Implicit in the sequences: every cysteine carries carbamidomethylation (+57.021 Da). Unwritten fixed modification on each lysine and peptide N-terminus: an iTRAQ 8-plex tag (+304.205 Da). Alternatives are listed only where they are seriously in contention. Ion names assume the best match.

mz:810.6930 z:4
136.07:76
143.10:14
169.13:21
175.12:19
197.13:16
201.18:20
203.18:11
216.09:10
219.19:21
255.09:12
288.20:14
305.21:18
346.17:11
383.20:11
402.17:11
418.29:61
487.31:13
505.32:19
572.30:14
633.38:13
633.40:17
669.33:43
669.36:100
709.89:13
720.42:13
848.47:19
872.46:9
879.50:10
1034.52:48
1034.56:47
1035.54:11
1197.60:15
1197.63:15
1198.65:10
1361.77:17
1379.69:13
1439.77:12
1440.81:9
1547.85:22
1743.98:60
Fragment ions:
- 175.12: y_1
- 197.13: int(VP)
- 216.09: int(SQ)
- 305.21: whole tag
- 418.29: b_1
- 487.31: b_2-H2O
- 505.32: b_2
- 572.30: y_4
- 633.38: b_3
- 669.36: y_5
- 709.89: y_9^2
- 720.42: b_4
- 848.47: b_5
- 872.46: y_12^2
- 1034.52: b_7
- 1197.60: b_8
- 1361.77: y_8
- 1379.69: b_10-H2O
- 1547.85: y_10
- 1743.98: y_12
Suggested sequence: LSQSQADYISVPVEGPYKPPHYR
Confidence in the match: 99%
Modified residues: only the fixed ones
Calculated monoisotopic mass: 3238.7236 Da
Precursor mass error: +5.9 ppm
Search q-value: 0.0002
Source protein: Adenosylhomocysteinase (Ahy_B03g061767, A0A444ZRU7)
Position in protein: 462-484
Taxon: Arachis hypogaea
Precursor neutral mass: 3238.743 Da

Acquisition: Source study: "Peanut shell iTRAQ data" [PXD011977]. Organism of origin: Arachis hypogaea. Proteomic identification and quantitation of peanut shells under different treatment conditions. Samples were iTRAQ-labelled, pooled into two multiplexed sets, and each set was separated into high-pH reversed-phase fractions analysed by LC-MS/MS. Recorded for this sample: run type: fraction series; material: shell; extract: high-pH reversed-phase peptide fraction; itraq channels: mixed treatment conditions. Protease used: trypsin. MS/MS acquired on TripleTOF 5600.